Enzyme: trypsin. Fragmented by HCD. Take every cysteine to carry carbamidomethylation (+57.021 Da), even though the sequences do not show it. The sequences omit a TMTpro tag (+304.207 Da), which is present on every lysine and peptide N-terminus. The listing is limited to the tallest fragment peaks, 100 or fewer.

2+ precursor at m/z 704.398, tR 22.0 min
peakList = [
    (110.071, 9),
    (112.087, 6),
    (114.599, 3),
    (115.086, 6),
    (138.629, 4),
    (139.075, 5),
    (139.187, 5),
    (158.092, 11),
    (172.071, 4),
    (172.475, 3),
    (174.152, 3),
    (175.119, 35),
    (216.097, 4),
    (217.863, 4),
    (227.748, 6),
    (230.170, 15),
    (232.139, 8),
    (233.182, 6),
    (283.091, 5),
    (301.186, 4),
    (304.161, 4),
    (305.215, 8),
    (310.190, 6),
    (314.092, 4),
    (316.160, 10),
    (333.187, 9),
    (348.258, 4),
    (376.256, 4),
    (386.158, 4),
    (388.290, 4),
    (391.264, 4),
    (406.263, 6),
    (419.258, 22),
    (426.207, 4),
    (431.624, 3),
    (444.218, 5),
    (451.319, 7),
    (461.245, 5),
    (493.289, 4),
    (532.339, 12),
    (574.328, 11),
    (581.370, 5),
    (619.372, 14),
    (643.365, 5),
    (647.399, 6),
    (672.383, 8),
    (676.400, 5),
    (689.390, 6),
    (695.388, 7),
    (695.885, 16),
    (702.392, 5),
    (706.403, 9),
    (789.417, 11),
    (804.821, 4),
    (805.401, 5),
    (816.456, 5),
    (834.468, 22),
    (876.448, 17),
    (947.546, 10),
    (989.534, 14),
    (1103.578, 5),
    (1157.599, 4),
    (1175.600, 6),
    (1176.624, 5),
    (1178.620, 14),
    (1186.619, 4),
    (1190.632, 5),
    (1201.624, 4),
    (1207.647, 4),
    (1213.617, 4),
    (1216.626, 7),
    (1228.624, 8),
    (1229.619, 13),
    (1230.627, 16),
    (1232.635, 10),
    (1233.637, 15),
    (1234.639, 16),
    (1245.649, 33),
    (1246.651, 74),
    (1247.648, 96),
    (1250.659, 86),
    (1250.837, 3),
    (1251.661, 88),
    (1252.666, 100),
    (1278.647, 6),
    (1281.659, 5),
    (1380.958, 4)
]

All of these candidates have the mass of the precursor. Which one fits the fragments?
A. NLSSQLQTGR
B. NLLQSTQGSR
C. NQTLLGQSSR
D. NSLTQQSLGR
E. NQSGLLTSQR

A - NLSSQLQTGR.

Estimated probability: 0.99
Labelled peaks: y1 = 175.119, b1 = 419.258, b5 = 834.468, y8 = 876.448, precursor-NH3^2+ = 695.885, y9 = 989.534, b3 = 619.372, b2 = 532.339, y5 = 574.328, y1-NH3 = 158.092, y7 = 789.417, b6 = 947.546, y3-NH3 = 316.160, b4 = 706.403, y3 = 333.187, cleaved tag = 305.215, y2 = 232.139, precursor-H2O^2+ = 695.388, immonium R-NH3 = 112.087, y4-NH3 = 444.218, y4 = 461.245, b5-H2O = 816.456, y6 = 702.392, a1 = 391.264